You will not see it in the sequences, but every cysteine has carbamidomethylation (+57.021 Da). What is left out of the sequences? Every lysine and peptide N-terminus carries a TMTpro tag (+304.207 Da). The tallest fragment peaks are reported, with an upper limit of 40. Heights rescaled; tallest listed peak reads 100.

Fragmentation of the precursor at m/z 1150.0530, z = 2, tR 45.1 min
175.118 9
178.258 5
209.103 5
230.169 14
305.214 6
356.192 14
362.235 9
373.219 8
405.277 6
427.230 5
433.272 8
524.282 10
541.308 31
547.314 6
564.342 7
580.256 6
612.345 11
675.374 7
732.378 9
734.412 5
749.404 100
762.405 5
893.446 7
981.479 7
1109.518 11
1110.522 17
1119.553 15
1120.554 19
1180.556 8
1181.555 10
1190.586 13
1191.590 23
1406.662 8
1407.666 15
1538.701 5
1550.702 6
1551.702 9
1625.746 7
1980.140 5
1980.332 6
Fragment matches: 175.118 y1+ +R; 373.219 y3+ +PT; 541.308 y5+ +PA; 612.345 y6+ +A; 749.404 y7+ +H; 1119.553 y11+; 1190.586 y12+ +A; 1406.662 y14+ +SE; 362.235 b1+ +G; 433.272 b2+ +A; 547.314 b4+ +GG; 675.374 b5+ +Q; 762.405 b6+ +S; 893.446 b7+ +M; 1109.518 b9+ +SE; 1180.556 b10+ +A; 1550.702 b14+; 356.192 y3-NH3+; 427.230 y4-NH3+; 524.282 y5-NH3+; 732.378 y7-NH3+; 405.277 a2+; 734.412 a6+; 209.103 internal-HA; 305.214 tag ion; 1120.554 y11+ M+1; 1181.555 b10+ M+1; 1551.702 b14+ M+1
Top hit: GAGGQSMSEAPTGDHAPAPTR (99%)
Modifications: only the fixed ones; Calculated monoisotopic mass: 2298.0983 Da; Intensity explained: 76%; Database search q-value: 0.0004; Protein match: Latent-transforming growth factor beta-binding protein 2 (LTBP2, Q14767); Residues: 1390-1410; Species: Homo sapiens; Observed mass: 2298.091 Da

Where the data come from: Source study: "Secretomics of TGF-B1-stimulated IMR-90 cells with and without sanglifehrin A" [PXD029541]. The sample is from Homo sapiens. Conditioned medium (secretome) of IMR-90 fibroblasts; trypsin digestion, TMT labelling, pooling and fractionation; LC-MS/MS on an Orbitrap Fusion Lumos. Sample conditions: strain: IMR-90; material: lung fibroblast culture supernatant (secretome); method: TMT multiplexed, Orbitrap Fusion Lumos; extract: tryptic peptides. The digest was prepared with trypsin.